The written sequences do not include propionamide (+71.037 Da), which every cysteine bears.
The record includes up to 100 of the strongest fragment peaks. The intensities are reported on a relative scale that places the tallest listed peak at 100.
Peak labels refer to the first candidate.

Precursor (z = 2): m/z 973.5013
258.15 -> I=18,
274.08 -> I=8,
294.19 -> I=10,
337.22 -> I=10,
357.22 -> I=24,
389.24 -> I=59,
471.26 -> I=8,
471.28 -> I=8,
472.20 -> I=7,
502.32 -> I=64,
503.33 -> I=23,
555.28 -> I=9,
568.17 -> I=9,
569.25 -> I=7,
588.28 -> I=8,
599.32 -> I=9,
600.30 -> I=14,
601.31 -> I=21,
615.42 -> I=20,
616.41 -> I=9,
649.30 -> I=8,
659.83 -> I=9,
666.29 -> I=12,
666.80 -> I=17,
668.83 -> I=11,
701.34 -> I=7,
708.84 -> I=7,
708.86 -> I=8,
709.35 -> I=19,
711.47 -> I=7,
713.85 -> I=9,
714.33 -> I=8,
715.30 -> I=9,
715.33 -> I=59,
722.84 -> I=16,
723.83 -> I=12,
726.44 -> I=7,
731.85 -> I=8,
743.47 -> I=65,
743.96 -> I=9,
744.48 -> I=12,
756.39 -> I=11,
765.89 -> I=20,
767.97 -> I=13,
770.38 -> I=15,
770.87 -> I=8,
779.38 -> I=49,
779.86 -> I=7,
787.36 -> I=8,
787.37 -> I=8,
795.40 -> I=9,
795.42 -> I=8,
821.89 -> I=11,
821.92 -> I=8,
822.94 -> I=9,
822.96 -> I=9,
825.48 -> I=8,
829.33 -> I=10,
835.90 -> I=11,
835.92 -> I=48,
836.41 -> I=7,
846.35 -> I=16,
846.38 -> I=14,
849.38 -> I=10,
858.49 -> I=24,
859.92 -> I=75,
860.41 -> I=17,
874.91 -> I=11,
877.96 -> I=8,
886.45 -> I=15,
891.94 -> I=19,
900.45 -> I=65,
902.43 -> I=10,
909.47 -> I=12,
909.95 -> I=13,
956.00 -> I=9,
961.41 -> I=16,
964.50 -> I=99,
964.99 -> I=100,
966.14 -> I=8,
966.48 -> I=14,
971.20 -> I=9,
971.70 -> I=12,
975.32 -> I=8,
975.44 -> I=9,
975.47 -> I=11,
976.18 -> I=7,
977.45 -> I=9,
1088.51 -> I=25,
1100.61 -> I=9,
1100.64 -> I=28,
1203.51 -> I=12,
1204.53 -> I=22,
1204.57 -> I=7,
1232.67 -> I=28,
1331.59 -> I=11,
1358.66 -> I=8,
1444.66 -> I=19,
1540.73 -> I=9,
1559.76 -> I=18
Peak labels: {"y3": 389.24, "y4": 502.32, "y5": 615.42, "y6": 743.47, "y7": 858.49, "y9": 1100.64, "y13^2+": 795.40, "y14^2+": 859.92, "b3": 357.22, "b4": 471.26, "b5": 600.30, "b6": 715.33, "b7": 846.38, "b9": 1088.51, "b11": 1331.59, "b11^2+": 666.29, "b12": 1444.66, "b12^2+": 722.84, "b13^2+": 779.38, "b14^2+": 835.92, "b15^2+": 900.45, "y2-H2O": 258.15, "y6-NH3": 726.44, "b7-NH3": 829.33, "b8-NH3^2+": 472.20, "b12-NH3^2+": 714.33, "b13-NH3": 1540.73, "b13-H2O^2+": 770.38, "b13-NH3^2+": 770.87, "b15-NH3^2+": 891.94, "prec-H2O^2+": 964.50, "prec-NH3^2+": 964.99}
Rank 1: KVENEDMNKDQILLEK (prob. 99%)
Modifications: none
Formula: C82H140N22O30S
Theoretical neutral mass: 1944.9826 Da
Precursor error: +2.8 ppm
Bonds covered: 13 of 15
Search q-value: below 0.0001
From protein: Septin-2 (SEPTIN2, Q15019)
Location: 310-325
Precursor neutral mass: 1944.988 Da

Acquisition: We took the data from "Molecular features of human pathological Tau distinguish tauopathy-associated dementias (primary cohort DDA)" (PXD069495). Derived from Homo sapiens. Experimental condition: material: cerebral cortex; clinical group: Alzheimer disease; extract: sarkosyl-insoluble fraction. enzyme=trypsin. Spectrometer: timsTOF Pro.